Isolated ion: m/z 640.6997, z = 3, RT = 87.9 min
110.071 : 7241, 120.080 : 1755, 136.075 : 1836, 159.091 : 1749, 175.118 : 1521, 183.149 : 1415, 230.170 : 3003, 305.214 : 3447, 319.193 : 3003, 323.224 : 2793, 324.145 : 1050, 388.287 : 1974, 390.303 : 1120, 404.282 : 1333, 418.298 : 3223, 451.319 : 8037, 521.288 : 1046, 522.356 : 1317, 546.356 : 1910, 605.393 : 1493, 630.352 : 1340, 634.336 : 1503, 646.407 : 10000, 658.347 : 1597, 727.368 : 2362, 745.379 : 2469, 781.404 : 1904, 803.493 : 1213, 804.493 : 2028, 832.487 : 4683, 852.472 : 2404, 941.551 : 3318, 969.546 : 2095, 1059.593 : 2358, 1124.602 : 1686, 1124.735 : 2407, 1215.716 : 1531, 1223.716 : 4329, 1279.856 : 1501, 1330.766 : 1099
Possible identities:
- [TMTpro]-ILDWHVANTDK[TMTpro], probability 0.99
Elemental formula: C75[13C]14H140N18[15N]4O24
Theoretical neutral mass: 1919.0762 Da
Mass error: +0.6 ppm
Intensity explained: 48%
Cleavages seen: 6 of 10
Protein: Transaldolase (Taldo1, Q93092)
Protein positions: 193-203
Organism: Mus musculus
Fragment assignments: b(3) 646.41 | y(1) 451.32 | immonium H 110.07 | b(4) 832.49 | tag ion 305.21 | a(5) 941.55 | b(1) 418.30 | y(5) 852.47 | b(5) 969.55 | a(4) 804.49 | immonium W 159.09 | a(1) 390.30

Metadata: Species sampled: Mus musculus. The sample: material: chondrocytes; extract: total protein (unenriched); fraction: 01. Digest: trypsin. Acquisition instrument: Orbitrap Fusion Lumos.